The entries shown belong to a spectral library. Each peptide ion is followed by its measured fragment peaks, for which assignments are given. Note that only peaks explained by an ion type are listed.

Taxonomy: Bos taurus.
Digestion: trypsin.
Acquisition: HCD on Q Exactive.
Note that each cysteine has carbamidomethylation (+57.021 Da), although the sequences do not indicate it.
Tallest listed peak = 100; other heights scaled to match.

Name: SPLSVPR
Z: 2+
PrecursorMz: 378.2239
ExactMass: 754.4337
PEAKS
668.405;5 (y6)
571.356;79 (y5)
458.272;100 (y4)
371.241;11 (y3)
369.222;4 (p-H2O^2+)
334.708;45 (y6^2+)
325.702;5 (y6-H2O^2+)
280.167;6 (b3-H2O)
272.172;19 (y2)
255.145;16 (y2-NH3)
185.092;31 (b2)
175.119;25 (y1)
167.079;3 (b2-H2O)
158.092;4 (y1-NH3)
157.109;4 (y1-H2O)
157.097;36 (a2)
$$$$
Match confidence: 99%